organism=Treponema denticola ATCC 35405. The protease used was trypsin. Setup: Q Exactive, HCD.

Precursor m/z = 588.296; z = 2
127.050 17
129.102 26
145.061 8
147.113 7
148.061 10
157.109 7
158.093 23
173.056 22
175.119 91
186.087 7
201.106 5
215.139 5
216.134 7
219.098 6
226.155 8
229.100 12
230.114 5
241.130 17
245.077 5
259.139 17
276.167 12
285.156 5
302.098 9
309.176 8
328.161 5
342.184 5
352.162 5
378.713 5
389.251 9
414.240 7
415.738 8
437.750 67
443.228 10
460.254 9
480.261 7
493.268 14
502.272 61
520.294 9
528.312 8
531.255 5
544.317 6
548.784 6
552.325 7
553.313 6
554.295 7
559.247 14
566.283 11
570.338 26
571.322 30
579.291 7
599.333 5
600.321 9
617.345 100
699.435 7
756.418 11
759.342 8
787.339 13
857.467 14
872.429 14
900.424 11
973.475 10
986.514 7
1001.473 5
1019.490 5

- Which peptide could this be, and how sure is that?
  GDETRPMLTR
P(correct): 99%

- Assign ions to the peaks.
  145.061  a2
157.109  y1-H2O
158.093  y1-NH3
173.056  b2
175.119  y1
201.106  internal-PM-CO
215.139  internal-LT
229.100  internal-PM
245.077  internal-DE
259.139  y2-NH3
276.167  y2
302.098  b3
309.176  y5(2+)
342.184  internal-PML
378.713  y6-NH3(2+)
389.251  y3
437.750  y7(2+)
493.268  y8-H2O(2+)
502.272  y8(2+)
520.294  y4
531.255  a5
559.247  b5
579.291  parent-H2O(2+)
599.333  y5-H2O
600.321  y5-NH3
617.345  y5
756.418  y6-NH3
759.342  a7
787.339  b7
857.467  y7-NH3
872.429  a8
900.424  b8
973.475  a9
986.514  y8-NH3
1001.473  b9